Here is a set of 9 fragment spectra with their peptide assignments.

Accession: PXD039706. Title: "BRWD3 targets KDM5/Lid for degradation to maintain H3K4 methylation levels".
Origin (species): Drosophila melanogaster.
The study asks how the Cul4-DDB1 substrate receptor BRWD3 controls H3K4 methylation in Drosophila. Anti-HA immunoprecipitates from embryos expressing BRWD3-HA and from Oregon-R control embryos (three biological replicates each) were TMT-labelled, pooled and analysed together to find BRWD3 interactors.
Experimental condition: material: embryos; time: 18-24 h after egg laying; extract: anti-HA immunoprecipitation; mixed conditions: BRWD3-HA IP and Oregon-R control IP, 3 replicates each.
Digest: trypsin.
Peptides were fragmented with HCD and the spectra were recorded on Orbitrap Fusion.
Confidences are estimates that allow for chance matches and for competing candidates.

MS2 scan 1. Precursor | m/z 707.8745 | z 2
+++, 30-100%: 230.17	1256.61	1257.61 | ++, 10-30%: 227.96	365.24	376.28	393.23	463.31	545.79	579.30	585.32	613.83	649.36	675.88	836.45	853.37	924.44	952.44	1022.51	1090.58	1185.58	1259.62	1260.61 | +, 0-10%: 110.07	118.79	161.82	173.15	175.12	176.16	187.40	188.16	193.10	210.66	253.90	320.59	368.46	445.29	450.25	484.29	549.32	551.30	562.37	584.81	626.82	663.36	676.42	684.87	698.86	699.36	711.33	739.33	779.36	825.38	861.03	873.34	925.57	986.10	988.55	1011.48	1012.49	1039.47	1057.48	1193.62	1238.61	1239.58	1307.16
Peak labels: 230.17: tag ion, 365.24: a1, 376.28: y1, 393.23: b1, 445.29: y2-H2O, 450.25: b2, 463.31: y2, 551.30: a3, 562.37: y3, 579.30: b3, 676.42: y4, 698.86: parent-H2O^2+, 699.36: parent-NH3^2+, 711.33: a4, 739.33: b4, 825.38: a5, 836.45: y5, 853.37: b5, 924.44: a6, 952.44: b6, 1011.48: a7, 1022.51: y7, 1039.47: b7
Shortlist:
1. [+229.1629]-YGEC[+57.0215]NVSK[+229.1629], probability 0.99

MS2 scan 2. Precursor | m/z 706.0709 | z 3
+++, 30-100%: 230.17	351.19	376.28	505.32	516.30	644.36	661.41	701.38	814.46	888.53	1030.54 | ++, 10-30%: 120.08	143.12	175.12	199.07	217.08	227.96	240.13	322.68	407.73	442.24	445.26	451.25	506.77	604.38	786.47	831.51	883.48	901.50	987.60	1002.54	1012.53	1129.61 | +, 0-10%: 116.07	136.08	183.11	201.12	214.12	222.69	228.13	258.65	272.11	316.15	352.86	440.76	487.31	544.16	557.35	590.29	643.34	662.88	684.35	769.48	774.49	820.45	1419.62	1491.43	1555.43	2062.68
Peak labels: 183.11: int LS-H2O, 199.07: int SE-H2O, 201.12: int LS, 214.12: int VGG, 217.08: int SE, 228.13: int GGL, 230.17: tag ion, 316.15: int SEV, 376.28: y1, 445.26: b3, 487.31: y2-H2O, 505.32: y2, 516.30: b4, 604.38: y3, 644.36: b5, 661.41: y4, 684.35: b6-NH3, 701.38: b6, 774.49: y5, 786.47: a7, 814.46: b7, 831.51: y6, 883.48: b8-H2O, 888.53: y7, 901.50: b8, 987.60: y8, 1002.54: a9, 1012.53: b9-H2O, 1030.54: b9, 1129.61: b10
Shortlist:
1. [+229.1629]-SGAAQGLSEVVGGLGVEK[+229.1629], probability 0.99

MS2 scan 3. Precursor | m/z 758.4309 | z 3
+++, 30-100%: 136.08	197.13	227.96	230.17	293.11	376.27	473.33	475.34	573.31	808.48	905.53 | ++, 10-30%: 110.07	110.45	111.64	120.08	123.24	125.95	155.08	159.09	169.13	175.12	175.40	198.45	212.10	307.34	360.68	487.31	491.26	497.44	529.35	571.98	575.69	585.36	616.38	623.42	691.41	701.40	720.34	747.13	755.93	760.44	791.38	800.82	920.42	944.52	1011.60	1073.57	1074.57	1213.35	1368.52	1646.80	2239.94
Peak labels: 120.08: Imm-F, 230.17: tag ion, 376.27: y1, 475.34: y2, 529.35: b3, 616.38: b4, 760.44: b6, 808.48: y5, 905.53: y6, 944.52: b8, 1073.57: b9, 1074.57: b9 M+1
Shortlist:
1. [+229.1629]-SIVSSGPSEPVVPGEFVK[+229.1629], probability 0.99

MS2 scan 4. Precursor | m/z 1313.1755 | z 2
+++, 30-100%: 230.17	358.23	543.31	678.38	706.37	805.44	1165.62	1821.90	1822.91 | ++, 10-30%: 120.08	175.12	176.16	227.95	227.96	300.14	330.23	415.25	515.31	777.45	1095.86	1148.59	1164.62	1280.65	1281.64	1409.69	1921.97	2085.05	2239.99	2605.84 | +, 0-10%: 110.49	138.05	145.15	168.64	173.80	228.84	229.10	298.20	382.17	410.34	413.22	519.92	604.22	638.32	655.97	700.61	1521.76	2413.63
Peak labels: 175.12: y1, 230.17: tag ion, 300.14: int PMA, 330.23: a1, 358.23: b1, 413.22: int PMAI, 415.25: b2, 515.31: a3, 543.31: b3, 678.38: a4, 706.37: b4, 777.45: a5, 805.44: b5, 1164.62: y10, 1521.76: y13
Shortlist:
1. [+229.1629]-QGQYVPMAIEDQVAVIYC[+57.0215]GVR, probability 0.90

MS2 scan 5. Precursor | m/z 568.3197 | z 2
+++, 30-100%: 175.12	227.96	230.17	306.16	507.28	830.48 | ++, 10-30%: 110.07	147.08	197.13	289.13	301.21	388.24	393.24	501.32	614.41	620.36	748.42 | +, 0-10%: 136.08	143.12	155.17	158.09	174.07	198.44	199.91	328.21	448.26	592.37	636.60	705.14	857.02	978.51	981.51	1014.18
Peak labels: 158.09: y1-NH3, 175.12: y1, 230.17: tag ion, 289.13: y2-NH3, 301.21: b1, 306.16: y2, 388.24: b2, 501.32: b3, 614.41: b4, 830.48: b6
Shortlist:
1. [+229.1629]-ASILTDMR, probability 0.99

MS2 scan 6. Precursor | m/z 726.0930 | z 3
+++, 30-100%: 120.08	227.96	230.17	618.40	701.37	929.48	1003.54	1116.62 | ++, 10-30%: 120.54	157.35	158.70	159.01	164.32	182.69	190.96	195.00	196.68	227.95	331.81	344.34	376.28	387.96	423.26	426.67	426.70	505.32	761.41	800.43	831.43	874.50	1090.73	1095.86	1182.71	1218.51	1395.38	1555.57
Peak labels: 120.08: Imm-F, 230.17: tag ion, 376.28: y1, 505.32: y2, 618.40: y3, 761.41: b4, 874.50: b5, 1003.54: b6, 1116.62: b7
Shortlist:
1. [+229.1629]-FQQQLELLVTELEK[+229.1629], probability 0.99

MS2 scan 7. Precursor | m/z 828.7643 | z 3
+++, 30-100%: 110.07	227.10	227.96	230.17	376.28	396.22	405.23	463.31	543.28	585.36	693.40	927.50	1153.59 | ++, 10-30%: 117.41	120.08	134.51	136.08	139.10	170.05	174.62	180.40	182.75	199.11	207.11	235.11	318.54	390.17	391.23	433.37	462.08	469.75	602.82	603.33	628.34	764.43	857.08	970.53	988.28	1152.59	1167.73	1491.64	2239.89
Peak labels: 110.07: Imm-H, 120.08: Imm-F, 136.08: Imm-Y, 199.11: int PE-CO, 207.11: int SF-CO, 227.10: int PE, 230.17: tag ion, 235.11: int SF, 376.28: y1, 390.17: int PEY, 396.22: b5-H2O^2+, 405.23: b5^2+, 463.31: y2, 469.75: b6-H2O^2+, 543.28: b7^2+, 585.36: b3, 693.40: y4, 764.43: y5, 927.50: y6, 1153.59: y8
Shortlist:
1. [+229.1629]-QLNHSFEFVPEYATESK[+229.1629], probability 0.99

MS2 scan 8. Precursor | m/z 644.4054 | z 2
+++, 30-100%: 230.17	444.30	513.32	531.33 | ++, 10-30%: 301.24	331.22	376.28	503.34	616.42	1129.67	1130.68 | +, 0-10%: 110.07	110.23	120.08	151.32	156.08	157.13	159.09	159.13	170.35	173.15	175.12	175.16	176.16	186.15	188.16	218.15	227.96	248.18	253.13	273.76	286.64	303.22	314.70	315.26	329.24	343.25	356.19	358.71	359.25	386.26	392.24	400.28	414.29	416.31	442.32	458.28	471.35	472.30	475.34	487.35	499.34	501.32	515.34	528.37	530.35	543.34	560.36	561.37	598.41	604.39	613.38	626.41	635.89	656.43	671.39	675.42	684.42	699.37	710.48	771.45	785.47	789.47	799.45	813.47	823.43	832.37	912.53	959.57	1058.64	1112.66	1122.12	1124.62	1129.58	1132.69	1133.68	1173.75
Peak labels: 230.17: tag ion, 301.24: a1, 329.24: b1, 359.25: y1-NH3, 376.28: y1, 386.26: b2, 471.35: a3, 475.34: y2, 499.34: b3, 604.39: y3, 613.38: b4, 635.89: parent-NH3^2+, 656.43: a5, 675.42: y4, 684.42: b5, 771.45: y5-H2O, 785.47: a6, 789.47: y5, 813.47: b6, 912.53: b7, 959.57: y7
Shortlist:
1. [+229.1629]-VGLNAEVK[+229.1629], probability 0.99

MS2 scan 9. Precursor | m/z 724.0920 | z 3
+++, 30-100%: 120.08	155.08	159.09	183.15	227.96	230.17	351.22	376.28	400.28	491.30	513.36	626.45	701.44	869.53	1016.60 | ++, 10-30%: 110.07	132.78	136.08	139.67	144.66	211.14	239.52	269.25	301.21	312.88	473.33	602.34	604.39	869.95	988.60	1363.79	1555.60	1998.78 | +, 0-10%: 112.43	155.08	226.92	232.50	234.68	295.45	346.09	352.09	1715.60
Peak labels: 120.08: Imm-F, 155.08: int GP, 159.09: Imm-W, 183.15: int PL-CO, 211.14: int PL, 230.17: tag ion, 301.21: b1, 351.22: y4^2+, 376.28: y1, 400.28: b2, 491.30: y2, 513.36: b3, 604.39: y3, 626.45: b4, 701.44: y4, 869.53: b6, 988.60: a7, 1016.60: b7
Shortlist:
1. [+229.1629]-AVILQDFWGPLPLDK[+229.1629], probability 0.99